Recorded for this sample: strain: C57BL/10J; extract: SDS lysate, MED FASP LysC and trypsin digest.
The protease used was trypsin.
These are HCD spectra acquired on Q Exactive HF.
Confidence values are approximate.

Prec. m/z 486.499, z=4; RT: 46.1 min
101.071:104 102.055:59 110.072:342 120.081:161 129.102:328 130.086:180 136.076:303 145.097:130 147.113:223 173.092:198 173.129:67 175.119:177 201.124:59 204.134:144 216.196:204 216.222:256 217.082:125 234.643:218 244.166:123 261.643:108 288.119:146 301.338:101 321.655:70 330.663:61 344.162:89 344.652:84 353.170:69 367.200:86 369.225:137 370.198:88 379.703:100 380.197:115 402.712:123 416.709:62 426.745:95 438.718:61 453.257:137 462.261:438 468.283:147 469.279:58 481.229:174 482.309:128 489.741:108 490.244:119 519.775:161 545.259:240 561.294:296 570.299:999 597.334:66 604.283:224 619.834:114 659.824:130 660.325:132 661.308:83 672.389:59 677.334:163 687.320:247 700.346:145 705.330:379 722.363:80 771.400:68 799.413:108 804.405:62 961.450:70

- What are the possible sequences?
  ERGFNTVTDAIGVDHRR
Posterior probability: 0.99
Could also be: none close

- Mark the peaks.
  175.119 is y1, 468.283 is y3, 234.643 is y3(2+), 370.198 is y6(2+), 426.745 is y7(2+), 462.261 is y8(2+), 519.775 is y9(2+), 570.299 is y10(2+), 619.834 is y11(2+), 490.244 is b4, 604.283 is b5, 705.330 is b6, 353.170 is b6(2+), 804.405 is b7, 722.363 is y6-17, 453.257 is y8-18(2+), 561.294 is y10-18(2+), 687.320 is b6-18, 344.162 is b6-18(2+), 344.652 is b6-17(2+), 102.055 is a1, 677.334 is a6, 173.129 is int(TV-28), 201.124 is int(TV), 217.082 is int(TD), 288.119 is int(TDA), 110.072 is imm. H, 120.081 is imm. F
Probably co-isolated: TAVCDIPPR (2+), giving 173.092 is b2, 369.225 is y3, 482.309 is y4, 597.334 is y5, 700.346 is y6, 799.413 is y7